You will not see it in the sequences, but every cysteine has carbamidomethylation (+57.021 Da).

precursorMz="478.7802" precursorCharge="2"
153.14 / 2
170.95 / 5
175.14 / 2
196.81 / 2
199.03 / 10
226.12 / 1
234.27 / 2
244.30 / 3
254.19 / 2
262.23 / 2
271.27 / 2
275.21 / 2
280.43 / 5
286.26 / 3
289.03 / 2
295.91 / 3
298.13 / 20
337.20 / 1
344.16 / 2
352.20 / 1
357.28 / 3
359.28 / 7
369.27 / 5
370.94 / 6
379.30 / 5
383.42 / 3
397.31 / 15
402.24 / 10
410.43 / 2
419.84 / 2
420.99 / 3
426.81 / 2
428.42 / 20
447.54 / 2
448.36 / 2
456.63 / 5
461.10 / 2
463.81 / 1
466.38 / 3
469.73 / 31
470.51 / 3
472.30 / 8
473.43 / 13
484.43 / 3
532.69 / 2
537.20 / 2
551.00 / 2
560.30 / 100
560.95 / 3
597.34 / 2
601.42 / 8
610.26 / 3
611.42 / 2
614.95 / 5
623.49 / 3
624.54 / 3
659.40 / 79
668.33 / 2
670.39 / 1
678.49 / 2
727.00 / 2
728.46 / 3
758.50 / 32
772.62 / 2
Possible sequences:
1. TPVVSAINR, confident, 99%
Share of listed intensity explained: 72%; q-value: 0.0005; Protein: HTH-type transcriptional regulator McbR (mcbR_2, A0A136WDC7); Protein positions: 44-52; Observed mass: 955.546 Da
What each peak is:
175.14 → y1
402.24 → y3
473.43 → y4
560.30 → y5
659.40 → y6
758.50 → y7
428.42 → y8++
199.03 → b2
298.13 → b3
397.31 → b4
484.43 → b5
668.33 → b7
379.30 → b4-H2O
466.38 → b5-H2O
369.27 → a4
469.73 → prec-H2O++

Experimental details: The study's record names Acetobacterium wieringae and Anaerotignum neopropionicum DSM 3847. The sample: strain: Acetobacterium wieringae strain JM + Anaerotignum neopropionicum DSM 3847; material: cell pellet; treatment: carbon monoxide with 20 mM acetate; medium: basal medium with 1 mM formate, 0.1 g/L yeast extract, 20 mM acetate, CO/N2/CO2 (50:30:20) headspace; time: day 15; extract: SDS lysate, in-gel trypsin digest; fraction: gel slice 3. The enzyme used for digestion was trypsin. Note that the data were acquired on LTQ Orbitrap with CID fragmentation. Low-resolution MS/MS; allow 0.5 m/z on fragment masses.